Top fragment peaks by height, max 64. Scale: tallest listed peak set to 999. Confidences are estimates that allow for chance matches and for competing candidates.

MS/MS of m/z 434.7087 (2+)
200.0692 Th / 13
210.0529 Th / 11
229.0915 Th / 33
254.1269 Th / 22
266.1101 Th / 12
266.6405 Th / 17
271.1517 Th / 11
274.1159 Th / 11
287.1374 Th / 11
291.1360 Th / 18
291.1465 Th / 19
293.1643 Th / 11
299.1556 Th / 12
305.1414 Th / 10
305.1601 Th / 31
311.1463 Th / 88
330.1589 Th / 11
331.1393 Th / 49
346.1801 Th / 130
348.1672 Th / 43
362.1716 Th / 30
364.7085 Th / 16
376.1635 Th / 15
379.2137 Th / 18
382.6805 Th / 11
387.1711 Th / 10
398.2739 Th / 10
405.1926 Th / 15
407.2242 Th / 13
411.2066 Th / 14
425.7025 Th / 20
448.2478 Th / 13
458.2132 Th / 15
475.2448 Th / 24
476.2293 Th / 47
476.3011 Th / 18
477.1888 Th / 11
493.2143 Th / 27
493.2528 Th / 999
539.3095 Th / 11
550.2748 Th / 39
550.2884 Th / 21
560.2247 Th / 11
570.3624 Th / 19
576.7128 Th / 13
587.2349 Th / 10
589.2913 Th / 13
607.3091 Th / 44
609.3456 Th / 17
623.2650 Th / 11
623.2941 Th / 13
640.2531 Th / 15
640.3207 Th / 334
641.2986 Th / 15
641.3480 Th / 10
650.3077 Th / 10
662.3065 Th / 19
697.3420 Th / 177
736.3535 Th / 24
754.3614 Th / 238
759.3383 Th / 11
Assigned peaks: 229.0915 -> b4, 271.1517 -> internal-GGR, 305.1601 -> y2-NH3, 348.1672 -> a5, 376.1635 -> b5, 379.2137 -> y3, 425.7025 -> precursor-H2O++, 476.2293 -> y5-NH3, 493.2528 -> y5, 623.2941 -> y6-NH3, 640.3207 -> y6, 697.3420 -> y7, 754.3614 -> y8
Best candidate: GGGGFGGGRF
Estimated confidence: 99%
Modifications: none; Formula: C38H53N13O11; Explained intensity: 67%; Measured neutral mass: 867.403 Da; Order not shown by the fragments: G8-F10

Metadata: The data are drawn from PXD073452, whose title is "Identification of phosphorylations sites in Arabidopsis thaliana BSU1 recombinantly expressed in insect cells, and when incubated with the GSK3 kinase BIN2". In terms of species, the sample is from Arabidopsis thaliana. The digesting enzyme was chymotrypsin.